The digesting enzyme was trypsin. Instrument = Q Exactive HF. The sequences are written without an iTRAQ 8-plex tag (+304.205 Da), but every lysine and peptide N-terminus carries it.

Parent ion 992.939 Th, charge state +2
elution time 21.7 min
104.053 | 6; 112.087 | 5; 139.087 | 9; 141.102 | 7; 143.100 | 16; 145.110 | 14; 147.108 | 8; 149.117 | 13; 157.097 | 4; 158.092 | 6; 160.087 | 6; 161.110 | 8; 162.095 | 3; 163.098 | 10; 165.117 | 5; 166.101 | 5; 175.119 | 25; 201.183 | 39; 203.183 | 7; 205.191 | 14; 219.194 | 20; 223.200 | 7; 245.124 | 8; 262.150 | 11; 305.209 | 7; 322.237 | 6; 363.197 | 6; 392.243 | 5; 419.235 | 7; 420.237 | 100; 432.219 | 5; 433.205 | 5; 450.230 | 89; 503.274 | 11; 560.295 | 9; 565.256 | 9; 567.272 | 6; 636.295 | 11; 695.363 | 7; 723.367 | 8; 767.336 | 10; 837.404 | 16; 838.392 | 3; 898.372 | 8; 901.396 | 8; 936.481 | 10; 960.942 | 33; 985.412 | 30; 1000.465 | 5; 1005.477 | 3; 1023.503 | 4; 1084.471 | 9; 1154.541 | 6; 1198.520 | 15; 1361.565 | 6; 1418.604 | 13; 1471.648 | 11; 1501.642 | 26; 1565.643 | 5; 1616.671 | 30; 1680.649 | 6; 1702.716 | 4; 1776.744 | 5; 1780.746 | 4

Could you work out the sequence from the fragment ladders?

The 2+ precursor ion, m/z 992.939, has neutral mass 1983.863 Da.

Starting from water plus a proton (19.018), the y series reads from the C-terminus:
y1 175.119: +156.101 = R
y2 262.150: +87.031 = S
y3 363.197: +101.047 = T
y4 450.230: +87.033 = S
y5 565.256: +115.026 = D
y6 636.295: +71.039 = A
y7 767.336: +131.041 = M
y8 898.372: +131.036 = M
y9 985.412: +87.040 = S
y10 1084.471: +99.059 = V
y11 1198.520: +114.049 = N
y12 1361.565: +163.045 = Y
y13 1418.604: +57.039 = G
y14 1565.643: +147.039 = M(+15.99)
The last y ion falls 419.23 short of MH+, which corresponds to D with the terminal +304.21

With a proton (1.007) as the starting point, the b ladder from the N-terminus reads:
b1 420.237: +419.230 = D with the terminal +304.21
b2 567.272: +147.035 = M(+15.99)
b? 901.396: +334.124 = a stretch that the mass alone does not identify
b? 1000.465: +99.069 = V

The match is DM(ox)GYNVSMMADSTSR (calculated mass 1983.864 Da).

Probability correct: 99%
Ions assigned: 175.119: y1 | 262.150: y2 | 363.197: y3 | 450.230: y4 | 565.256: y5 | 636.295: y6 | 767.336: y7 | 898.372: y8 | 985.412: y9 | 1084.471: y10 | 1198.520: y11 | 1361.565: y12 | 1418.604: y13 | 1565.643: y14 | 420.237: b1 | 567.272: b2 | 901.396: b5 | 1000.465: b6 | 158.092: y1-NH3 | 245.124: y2-NH3 | 432.219: y4-H2O | 433.205: y4-NH3 | 1501.642: y14-CH4SO | 503.274: b2-CH4SO | 560.295: b3-CH4SO | 837.404: b5-CH4SO | 1023.503: b7-CH4SO | 1154.541: b8-CH4SO | 1471.648: b11-CH4SO | 392.243: a1 | 960.942: p-CH4SO^2 | 104.053: Imm-M | 112.087: Imm-R-NH3